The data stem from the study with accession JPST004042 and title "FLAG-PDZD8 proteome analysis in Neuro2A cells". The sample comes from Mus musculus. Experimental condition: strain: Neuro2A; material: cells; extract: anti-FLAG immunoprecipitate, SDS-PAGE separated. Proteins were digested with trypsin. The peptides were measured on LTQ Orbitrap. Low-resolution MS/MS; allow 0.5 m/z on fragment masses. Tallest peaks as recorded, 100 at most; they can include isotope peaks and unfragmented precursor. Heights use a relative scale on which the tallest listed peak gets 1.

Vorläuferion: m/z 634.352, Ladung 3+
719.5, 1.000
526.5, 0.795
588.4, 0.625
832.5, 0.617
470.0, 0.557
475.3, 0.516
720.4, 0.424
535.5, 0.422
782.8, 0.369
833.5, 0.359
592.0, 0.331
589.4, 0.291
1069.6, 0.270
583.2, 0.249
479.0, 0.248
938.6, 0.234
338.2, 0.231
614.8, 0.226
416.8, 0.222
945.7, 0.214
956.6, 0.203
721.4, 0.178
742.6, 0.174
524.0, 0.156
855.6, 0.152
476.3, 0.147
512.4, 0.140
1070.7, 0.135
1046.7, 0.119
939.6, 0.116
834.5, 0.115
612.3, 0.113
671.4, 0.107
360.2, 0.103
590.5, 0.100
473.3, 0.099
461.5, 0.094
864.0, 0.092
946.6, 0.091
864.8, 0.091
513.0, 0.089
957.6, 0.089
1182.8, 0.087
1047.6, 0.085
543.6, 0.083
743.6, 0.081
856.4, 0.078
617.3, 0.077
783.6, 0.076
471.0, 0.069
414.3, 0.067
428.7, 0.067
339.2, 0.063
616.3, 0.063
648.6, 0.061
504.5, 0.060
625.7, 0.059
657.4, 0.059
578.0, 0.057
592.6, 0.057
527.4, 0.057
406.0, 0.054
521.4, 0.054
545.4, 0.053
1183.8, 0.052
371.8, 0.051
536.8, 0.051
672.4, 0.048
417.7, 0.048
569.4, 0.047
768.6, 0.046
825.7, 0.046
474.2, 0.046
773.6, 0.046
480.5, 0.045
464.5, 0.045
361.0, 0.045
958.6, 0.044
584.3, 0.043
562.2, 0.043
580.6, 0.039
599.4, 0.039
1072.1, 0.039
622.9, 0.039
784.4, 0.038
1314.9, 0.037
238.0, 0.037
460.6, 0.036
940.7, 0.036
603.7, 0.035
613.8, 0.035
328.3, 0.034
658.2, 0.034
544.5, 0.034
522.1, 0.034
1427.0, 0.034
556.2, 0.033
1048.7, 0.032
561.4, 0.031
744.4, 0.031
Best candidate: SGERLQALTLLMIHYR
Match probability: 0.99
Elemental formula: C84H141N25O23S | Theoretical neutral mass: 1900.0353 Da | Share of listed intensity explained: 70% | Protein: PDZ domain-containing protein 8 (Pdzd8, B9EJ80) | Location: 1073-1088 | Residues the ladder does not order: S1-Q6
Annotated peaks: y2 +YR 338.2, y3 +H 475.3, y4 +I 588.4, y5 +M 719.5, y5^2 360.2, y6 +L 832.5, y6^2 416.8, y7 +L 945.7, y7^2 473.3, y8 +T 1046.7, y8^2 524.0, b6 671.4, b7^2 +A 371.8, b9 +LT 956.6, b9^2 479.0, b10 +L 1069.6, b10^2 535.5, b11 +L 1182.8, b11^2 592.0, b12^2 +M 657.4, b13 +I 1427.0, b14^2 +H 782.8, b15^2 +Y 864.0, b9-18 938.6, b9-18^2 470.0, b10-18^2 526.5, y13^3 or b5 543.6, y3 iso1 476.3, y4 iso1 589.4, b6 iso1 672.4, y5 iso1 720.4, y6 iso1 833.5, b9-18 iso1 939.6, y7 iso1 946.6, b9 iso1 957.6, y8 iso1 1047.6, b10 iso1 1070.7, b11 iso1 1183.8